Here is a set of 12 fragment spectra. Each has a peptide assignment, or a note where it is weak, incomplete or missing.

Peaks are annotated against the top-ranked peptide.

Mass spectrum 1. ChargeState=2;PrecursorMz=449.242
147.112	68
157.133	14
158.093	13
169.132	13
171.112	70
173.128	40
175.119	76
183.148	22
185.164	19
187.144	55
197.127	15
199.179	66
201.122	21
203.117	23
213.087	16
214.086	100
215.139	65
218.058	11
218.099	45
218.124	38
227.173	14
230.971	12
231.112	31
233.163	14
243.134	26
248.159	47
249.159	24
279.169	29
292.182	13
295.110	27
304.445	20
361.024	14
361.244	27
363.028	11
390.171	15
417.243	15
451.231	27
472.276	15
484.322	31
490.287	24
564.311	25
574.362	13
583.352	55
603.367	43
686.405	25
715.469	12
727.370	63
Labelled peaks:
147.112: y1+ +K
248.159: y2+ +T
361.244: y3+ +L
490.287: y4+ +E
603.367: y5+ +I
295.110: b2+ +FM(ox)
472.276: y4-H2O+
686.405: y6-CH4SO+
231.112: b2-CH4SO+
417.243: precursor-CH4SO++
Interpretation: FM(ox)IELTK - 0.99
Elemental formula: C41H68N8O12S | Cleavages seen: 5 of 6 | Neutral mass: 896.469 Da

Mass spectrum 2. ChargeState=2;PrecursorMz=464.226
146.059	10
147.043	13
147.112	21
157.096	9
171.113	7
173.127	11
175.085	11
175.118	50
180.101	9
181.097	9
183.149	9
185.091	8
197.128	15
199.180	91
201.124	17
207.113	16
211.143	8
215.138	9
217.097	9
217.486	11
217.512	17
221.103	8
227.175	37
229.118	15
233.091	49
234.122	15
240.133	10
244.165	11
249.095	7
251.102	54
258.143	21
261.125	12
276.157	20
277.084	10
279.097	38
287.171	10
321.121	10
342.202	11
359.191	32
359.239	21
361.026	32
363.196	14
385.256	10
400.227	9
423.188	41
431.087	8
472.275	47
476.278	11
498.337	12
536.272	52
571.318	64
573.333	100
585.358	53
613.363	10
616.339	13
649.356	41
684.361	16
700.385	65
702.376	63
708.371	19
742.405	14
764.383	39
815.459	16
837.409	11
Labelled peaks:
147.112: y1+ +K
276.157: y2+ +E
423.188: y3+ +M(ox)
536.272: y4+ +L
649.356: y5+ +I
764.383: y6+ +D
279.097: b2+ +YD
258.143: y2-H2O+
359.191: y3-CH4SO+
472.275: y4-CH4SO+
585.358: y5-CH4SO+
700.385: y6-CH4SO+
251.102: a2+
342.202: internal DIL
Interpretation: YDILM(ox)EK - 0.99
Elemental formula: C41H66N8O14S | Cleavages seen: 6 of 6 | Neutral mass: 926.437 Da

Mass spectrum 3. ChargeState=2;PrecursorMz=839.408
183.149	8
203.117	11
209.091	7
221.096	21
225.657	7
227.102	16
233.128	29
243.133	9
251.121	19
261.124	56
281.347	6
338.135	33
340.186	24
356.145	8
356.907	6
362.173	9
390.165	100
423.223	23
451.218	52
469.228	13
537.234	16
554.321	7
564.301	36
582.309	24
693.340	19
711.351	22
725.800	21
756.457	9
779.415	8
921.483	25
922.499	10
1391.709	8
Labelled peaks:
221.096: y2+ +MA
227.102: b2+ +EP
356.145: b3+ +E
469.228: b4+ +L
582.309: b5+ +L
711.351: b6+ +E
921.483: b8+ +PI
209.091: b2-H2O+
338.135: b3-H2O+
451.218: b4-H2O+
564.301: b5-H2O+
693.340: b6-H2O+
554.321: a5+
233.128: internal PY-CO
243.133: internal EL
261.124: internal PY
340.186: internal PEL
390.165: internal PYE
537.234: internal PYEF
Interpretation: EPELLEPIPYEFMA - 0.99
Elemental formula: C79H116N14O24S | Cleavages seen: 7 of 13 | Neutral mass: 1676.801 Da

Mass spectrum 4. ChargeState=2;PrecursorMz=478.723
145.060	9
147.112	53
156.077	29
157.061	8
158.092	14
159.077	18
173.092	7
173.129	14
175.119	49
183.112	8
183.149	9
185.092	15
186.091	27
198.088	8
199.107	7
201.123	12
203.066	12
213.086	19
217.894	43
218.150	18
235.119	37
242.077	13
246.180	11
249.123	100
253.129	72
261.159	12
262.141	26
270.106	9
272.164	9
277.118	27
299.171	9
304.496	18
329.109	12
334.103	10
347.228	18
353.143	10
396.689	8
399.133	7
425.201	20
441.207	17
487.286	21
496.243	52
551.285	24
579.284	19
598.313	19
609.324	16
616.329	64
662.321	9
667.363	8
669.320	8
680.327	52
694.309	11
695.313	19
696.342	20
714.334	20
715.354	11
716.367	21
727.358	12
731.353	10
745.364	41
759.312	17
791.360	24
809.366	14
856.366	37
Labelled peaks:
147.112: y1+ +K
246.180: y2+ +V
347.228: y3+ +T
551.285: y5+ +GM(ox)
680.327: y6+ +E
809.366: y7+ +E
277.118: b2+ +FE
487.286: y5-CH4SO+
616.329: y6-CH4SO+
662.321: y6-H2O+
791.360: y7-H2O+
249.123: a2+
Interpretation: FEEGM(ox)TVK - 0.99
Elemental formula: C41H65N9O15S | Cleavages seen: 6 of 7 | Neutral mass: 955.431 Da

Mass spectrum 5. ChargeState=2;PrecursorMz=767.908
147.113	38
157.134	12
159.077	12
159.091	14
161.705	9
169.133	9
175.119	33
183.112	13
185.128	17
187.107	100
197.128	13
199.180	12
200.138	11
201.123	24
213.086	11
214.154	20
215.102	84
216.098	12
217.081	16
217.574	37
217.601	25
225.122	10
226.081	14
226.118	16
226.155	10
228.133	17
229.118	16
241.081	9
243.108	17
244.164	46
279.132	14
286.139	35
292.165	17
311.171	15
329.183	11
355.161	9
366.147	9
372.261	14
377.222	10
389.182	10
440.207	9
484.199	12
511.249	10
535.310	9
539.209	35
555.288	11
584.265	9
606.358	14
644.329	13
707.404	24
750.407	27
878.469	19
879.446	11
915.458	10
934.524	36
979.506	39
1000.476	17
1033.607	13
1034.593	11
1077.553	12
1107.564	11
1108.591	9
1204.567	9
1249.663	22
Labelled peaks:
147.113: y1+ +K
244.164: y2+ +P
372.261: y3+ +K
606.358: y5+ +AY
707.404: y6+ +T
934.524: y8+ +NL
1033.607: y9+ +V
1249.663: y11+ +SE
215.102: b2+ +DV
286.139: b3+ +A
1000.476: b10+
226.155: y2-H2O+
355.161: b4-H2O+
484.199: b5-H2O+
187.107: a2+
311.171: internal NLT-H2O
329.183: internal NLT
Interpretation: DVASEVNLTAYKPK - 0.99
Elemental formula: C68H111N17O23 | Cleavages seen: 10 of 13 | Neutral mass: 1533.801 Da

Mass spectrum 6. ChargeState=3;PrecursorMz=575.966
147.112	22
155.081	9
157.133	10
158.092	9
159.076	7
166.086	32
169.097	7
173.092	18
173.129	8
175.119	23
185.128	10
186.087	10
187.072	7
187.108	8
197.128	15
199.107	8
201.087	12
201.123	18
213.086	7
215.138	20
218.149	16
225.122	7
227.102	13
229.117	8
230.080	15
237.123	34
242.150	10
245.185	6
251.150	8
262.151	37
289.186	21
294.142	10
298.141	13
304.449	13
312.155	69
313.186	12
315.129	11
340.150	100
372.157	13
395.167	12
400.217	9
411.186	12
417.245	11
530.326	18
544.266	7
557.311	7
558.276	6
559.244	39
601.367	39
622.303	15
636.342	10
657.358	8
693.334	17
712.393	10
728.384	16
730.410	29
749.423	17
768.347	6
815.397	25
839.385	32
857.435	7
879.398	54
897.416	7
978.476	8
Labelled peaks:
147.112: y1+ +K
218.149: y2+ +A
289.186: y3+ +A
417.245: y4+ +Q
530.326: y5+ +L
601.367: y6+ +A
730.410: y7+ +E
897.416: b8+
201.123: y2-NH3+
400.217: y4-NH3+
712.393: y7-H2O+
225.122: b2-H2O+
372.157: b3-H2O+
622.303: b5-H2O+
693.334: b6-H2O+
879.398: b8-H2O+
978.476: b9-H2O+
215.138: a2+
313.186: internal ALQ
395.167: internal HAAD
Interpretation: ELM(ox)LHAADVEALQAAK - 0.99
Elemental formula: C74H124N20O25S | Cleavages seen: 8 of 15 | Neutral mass: 1724.876 Da

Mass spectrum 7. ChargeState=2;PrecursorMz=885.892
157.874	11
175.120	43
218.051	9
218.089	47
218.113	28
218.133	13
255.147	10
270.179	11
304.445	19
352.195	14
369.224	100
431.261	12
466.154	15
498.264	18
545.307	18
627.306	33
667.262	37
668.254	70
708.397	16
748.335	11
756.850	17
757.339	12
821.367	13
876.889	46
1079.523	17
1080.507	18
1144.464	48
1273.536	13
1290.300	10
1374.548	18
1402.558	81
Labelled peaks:
175.120: y1+ +R
369.224: y3+ +PP
498.264: y4+ +E
627.306: y5+ +E
756.850: y12++
821.367: y13++ +E
1144.464: b9+
1273.536: b10+ +E
1402.558: b11+ +E
255.147: y2-NH3+
352.195: y3-NH3+
748.335: y12-NH3++
876.889: precursor-H2O++
Interpretation: EEENEIREDEEPPR - 0.90
Elemental formula: C71H111N21O32 | Cleavages seen: 6 of 13 | Neutral mass: 1769.769 Da

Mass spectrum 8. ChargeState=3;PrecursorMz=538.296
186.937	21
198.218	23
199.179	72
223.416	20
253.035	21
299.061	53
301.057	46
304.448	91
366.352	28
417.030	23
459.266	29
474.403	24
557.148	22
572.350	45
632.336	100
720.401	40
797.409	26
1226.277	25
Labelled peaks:
459.266: y8++
797.409: b7+
199.179: a2+
Interpretation: ILQEDPTNTAARKR - 0.60
Neutral mass: 1611.866 Da

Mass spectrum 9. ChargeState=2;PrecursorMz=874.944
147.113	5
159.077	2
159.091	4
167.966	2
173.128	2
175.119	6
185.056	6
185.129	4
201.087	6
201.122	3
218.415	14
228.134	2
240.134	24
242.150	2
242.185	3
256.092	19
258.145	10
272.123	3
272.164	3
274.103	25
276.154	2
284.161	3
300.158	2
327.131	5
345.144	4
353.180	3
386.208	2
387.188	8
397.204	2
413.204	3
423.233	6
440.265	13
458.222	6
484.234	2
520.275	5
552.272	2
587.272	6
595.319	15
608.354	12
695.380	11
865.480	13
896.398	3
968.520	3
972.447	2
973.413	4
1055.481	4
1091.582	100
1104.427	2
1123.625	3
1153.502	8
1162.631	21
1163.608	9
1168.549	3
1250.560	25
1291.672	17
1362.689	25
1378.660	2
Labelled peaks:
175.119: y1+ +R
440.265: y4+ +PPA
608.354: y6+ +PA
695.380: y7+ +S
865.480: y9+ +GL
1091.582: y11+ +PE
1162.631: y12+ +A
1291.672: y13+ +E
1362.689: y14+ +A
274.103: b3+ +DSA
387.188: b4+ +L
458.222: b5+ +A
587.272: b6+ +E
423.233: y4-NH3+
185.056: b2-H2O+
256.092: b3-H2O+
159.077: internal SA
173.128: internal LS-CO
185.129: internal AL
201.087: internal AE
201.122: internal LS
240.134: internal GLS-H2O
258.145: internal GLS
272.123: internal AEA
300.158: internal EGL
353.180: internal SPAP
Interpretation: DSALAEAPEGLSPAPPAR - 0.99
Elemental formula: C75H121N21O27 | Cleavages seen: 10 of 17 | Neutral mass: 1747.873 Da

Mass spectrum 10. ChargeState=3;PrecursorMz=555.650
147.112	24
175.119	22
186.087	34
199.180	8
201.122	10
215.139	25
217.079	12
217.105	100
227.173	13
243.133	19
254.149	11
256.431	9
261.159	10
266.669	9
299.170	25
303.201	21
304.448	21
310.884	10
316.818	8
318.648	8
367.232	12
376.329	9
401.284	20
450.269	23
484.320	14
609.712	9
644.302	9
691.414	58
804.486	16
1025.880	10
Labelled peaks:
147.112: y1+ +K
303.201: y3+ +GV
450.269: y4+ +F
691.414: y7+ +GAI
186.087: b2+ +AN
299.170: b3+ +I
Interpretation: ANIIFNTSLGAIFGVK - 0.90
Elemental formula: C78H125N19O21 | Cleavages seen: 6 of 15 | Neutral mass: 1663.928 Da

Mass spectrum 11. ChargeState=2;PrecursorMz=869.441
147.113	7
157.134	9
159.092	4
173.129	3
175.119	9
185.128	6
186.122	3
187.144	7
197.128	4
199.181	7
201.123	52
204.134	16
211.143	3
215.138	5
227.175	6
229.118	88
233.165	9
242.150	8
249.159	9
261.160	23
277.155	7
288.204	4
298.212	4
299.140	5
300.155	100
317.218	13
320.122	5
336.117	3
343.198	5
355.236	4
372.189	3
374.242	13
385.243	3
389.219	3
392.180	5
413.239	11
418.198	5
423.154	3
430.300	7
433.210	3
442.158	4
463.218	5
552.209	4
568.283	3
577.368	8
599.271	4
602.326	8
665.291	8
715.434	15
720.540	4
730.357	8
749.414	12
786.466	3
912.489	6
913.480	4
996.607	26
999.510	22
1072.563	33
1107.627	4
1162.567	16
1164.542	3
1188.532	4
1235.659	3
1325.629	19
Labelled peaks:
147.113: y1+ +K
204.134: y2+ +G
317.218: y3+ +L
430.300: y4+ +L
577.368: y5+ +F
749.414: y7+ +GD
912.489: y8+ +Y
999.510: y9+ +S
1162.567: y10+ +Y
1325.629: y11+ +Y
229.118: b2+ +DL
300.155: b3+ +A
413.239: b4+ +I
186.122: y2-H2O+
201.123: a2+
385.243: a4+
157.134: internal LA-CO
185.128: internal LA
199.181: internal LL-CO
227.175: internal LL
233.165: internal FL-CO
249.159: internal IY-CO
261.160: internal FL
277.155: internal IY
298.212: internal LAI
320.122: internal GDF
336.117: internal YGD
374.242: internal FLL
433.210: internal GDFL
Interpretation: DLAIYYSYGDFLLGK - 0.99
Elemental formula: C84H120N16O24 | Cleavages seen: 12 of 14 | Neutral mass: 1736.867 Da

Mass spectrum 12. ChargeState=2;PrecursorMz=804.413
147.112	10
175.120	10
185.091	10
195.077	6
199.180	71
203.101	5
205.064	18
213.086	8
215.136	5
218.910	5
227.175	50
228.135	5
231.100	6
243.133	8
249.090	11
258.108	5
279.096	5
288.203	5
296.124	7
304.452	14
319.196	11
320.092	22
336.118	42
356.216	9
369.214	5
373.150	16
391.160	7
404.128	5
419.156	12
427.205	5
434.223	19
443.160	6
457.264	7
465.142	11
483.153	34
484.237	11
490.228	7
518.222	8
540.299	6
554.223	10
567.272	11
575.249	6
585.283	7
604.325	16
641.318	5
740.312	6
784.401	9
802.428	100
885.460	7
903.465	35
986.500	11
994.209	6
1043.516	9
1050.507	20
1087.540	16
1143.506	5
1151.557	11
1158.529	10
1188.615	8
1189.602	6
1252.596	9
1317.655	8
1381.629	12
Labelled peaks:
147.112: y1+ +K
319.196: y3+ +TA
434.223: y4+ +D
604.325: y6+ +GI
802.428: y8+ +PT
1050.507: y10+ +M(ox)T
1151.557: y11+ +T
1252.596: y12+ +T
227.175: b2+ +IL
356.216: b3+ +E
457.264: b4+ +T
885.460: y9-H2O+
567.272: y11-H2O++
1317.655: y13-CH4SO+
540.299: b5-H2O+
199.180: a2+
185.091: internal TT-H2O
203.101: internal TT
215.136: internal LE-CO
243.133: internal LE
249.090: internal TM(ox)
369.214: internal PTGI
484.237: internal PTGID
585.283: internal PTGIDT
Interpretation: ILETTM(ox)TPTGIDTAK - 0.99
Elemental formula: C68H118N16O26S | Cleavages seen: 9 of 14 | Neutral mass: 1606.811 Da

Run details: Taxonomy: Homo sapiens. Protein cleavage by trypsin. The mass spectrometer used for acquisition was Q Exactive HF. Fragment peaks have been charge-reduced to 1+ wherever their charge could be determined.